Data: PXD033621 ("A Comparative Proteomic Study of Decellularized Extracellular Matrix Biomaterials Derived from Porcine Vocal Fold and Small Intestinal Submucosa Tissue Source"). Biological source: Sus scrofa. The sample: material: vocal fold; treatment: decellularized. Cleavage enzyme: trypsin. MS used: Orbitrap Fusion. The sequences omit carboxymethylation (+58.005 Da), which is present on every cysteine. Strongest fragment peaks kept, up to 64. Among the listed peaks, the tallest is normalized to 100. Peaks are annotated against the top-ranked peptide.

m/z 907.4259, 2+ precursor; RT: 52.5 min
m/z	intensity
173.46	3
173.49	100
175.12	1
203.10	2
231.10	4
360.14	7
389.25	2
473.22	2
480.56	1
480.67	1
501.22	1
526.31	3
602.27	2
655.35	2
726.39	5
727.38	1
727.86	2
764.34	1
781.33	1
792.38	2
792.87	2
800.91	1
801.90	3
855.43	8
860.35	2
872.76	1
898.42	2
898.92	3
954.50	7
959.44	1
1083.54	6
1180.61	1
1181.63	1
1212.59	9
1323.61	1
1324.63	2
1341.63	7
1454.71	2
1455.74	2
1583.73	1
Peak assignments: 175.12 y1 | 389.25 y3 | 526.31 y4 | 655.35 y5 | 726.39 y6 | 855.43 y7 | 954.50 y8 | 1083.54 y9 | 1212.59 y10 | 1341.63 y11 | 1454.71 y12 | 727.86 y12 2+ | 792.38 y13 2+ | 231.10 b2 | 360.14 b3 | 473.22 b4 | 602.27 b5 | 860.35 b7 | 1323.61 y11-H2O | 203.10 a2 | 898.42 prec-H2O 2+ | 898.92 prec-NH3 2+ | 501.22 internal EELE
Candidates, best first:
- TEELEEEVEAEHTLR, 99%
Chemical formula: C75H120N20O32; Theoretical neutral mass: 1812.8378 Da; Error: -0.3 ppm; Share of listed intensity explained: 40%; Observed mass: 1812.837 Da; Order taken from the database: T1-E2, T13-L14